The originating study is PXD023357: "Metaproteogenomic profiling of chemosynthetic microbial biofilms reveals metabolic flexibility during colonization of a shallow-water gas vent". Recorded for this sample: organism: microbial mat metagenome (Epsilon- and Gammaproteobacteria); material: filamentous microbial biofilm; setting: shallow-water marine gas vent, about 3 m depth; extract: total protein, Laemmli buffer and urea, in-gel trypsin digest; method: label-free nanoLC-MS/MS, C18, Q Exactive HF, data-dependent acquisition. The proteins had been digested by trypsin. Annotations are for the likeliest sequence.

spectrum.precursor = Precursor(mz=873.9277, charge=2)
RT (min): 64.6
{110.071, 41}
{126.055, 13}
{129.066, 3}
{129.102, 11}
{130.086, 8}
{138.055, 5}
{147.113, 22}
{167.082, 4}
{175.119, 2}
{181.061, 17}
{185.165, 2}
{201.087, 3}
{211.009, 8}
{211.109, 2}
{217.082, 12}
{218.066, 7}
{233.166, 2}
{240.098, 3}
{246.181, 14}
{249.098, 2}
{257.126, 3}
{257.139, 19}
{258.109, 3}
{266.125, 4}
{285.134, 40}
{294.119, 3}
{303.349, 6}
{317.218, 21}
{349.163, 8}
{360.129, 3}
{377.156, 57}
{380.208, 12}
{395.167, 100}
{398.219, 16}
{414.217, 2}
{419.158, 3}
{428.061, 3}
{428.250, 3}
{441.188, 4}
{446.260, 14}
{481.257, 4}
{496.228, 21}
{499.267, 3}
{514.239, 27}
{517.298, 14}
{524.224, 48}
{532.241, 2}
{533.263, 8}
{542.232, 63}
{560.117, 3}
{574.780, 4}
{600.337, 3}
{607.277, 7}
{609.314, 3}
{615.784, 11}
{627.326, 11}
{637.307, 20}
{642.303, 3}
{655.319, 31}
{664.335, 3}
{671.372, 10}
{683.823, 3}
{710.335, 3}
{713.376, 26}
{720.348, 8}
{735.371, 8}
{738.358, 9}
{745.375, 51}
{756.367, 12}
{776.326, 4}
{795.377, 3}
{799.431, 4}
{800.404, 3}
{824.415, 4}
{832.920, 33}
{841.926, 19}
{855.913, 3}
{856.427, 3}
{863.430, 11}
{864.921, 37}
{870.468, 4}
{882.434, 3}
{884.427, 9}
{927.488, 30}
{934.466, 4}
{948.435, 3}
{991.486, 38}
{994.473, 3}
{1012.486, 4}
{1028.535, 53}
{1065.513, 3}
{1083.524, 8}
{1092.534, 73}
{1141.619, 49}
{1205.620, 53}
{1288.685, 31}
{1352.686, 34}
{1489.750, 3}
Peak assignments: 110.07 [immonium H] | 129.07 [internal-GA] | 129.10 [y1-H2O] | 130.09 [y1-NH3] | 147.11 [y1] | 201.09 [internal-AE] | 240.10 [b2-H2O] | 246.18 [y2] | 257.13 [internal-GAQ] | 257.14 [internal-HF-CO] | 258.11 [b2] | 266.13 [internal-QH] | 285.13 [internal-HF] | 317.22 [y3] | 377.16 [b3-H2O] | 395.17 [b3] | 398.22 [internal-HFI] | 419.16 [internal-AM[+15.9949]AE] | 428.25 [y4-H2O] | 446.26 [y4] | 499.27 [internal-HFIT] | 514.24 [a4] | 517.30 [y5] | 524.22 [b4-H2O] | 533.26 [b10-H2O^2] | 542.23 [b4] | 600.34 [y6-CH4SO] | 615.78 [b11^2] | 627.33 [a5] | 637.31 [b5-H2O] | 655.32 [b5] | 664.34 [y6] | 671.37 [y7-CH4SO] | 713.38 [y14-CH4SO^2] | 735.37 [y7] | 738.36 [b6-H2O] | 745.38 [y14^2] | 756.37 [b6] | 795.38 [b7-H2O] | 799.43 [y8-CH4SO] | 800.40 [y15-H2O^2] | 841.93 [precursor-CH4SO^2] | 856.43 [a8] | 863.43 [y8] | 864.92 [precursor-H2O^2] | 870.47 [y9-CH4SO] | 884.43 [b8] | 927.49 [y10-CH4SO] | 934.47 [y9] | 991.49 [y10] | 994.47 [b9-H2O] | 1012.49 [b9] | 1028.54 [y11-CH4SO] | 1065.51 [b10-H2O] | 1083.52 [b10] | 1092.53 [y11] | 1141.62 [y12-CH4SO] | 1205.62 [y12] | 1288.69 [y13-CH4SO] | 1352.69 [y13] | 1489.75 [y14]
Candidate: EQHFITGAQAM[+15.9949]AEAVK (99%)
Modified residues: oxidation on M11 | Chemical formula: C75H119N21O25S | Calculated monoisotopic mass: 1745.8407 Da | Share of listed intensity explained: 84% | Neutral mass: 1745.841 Da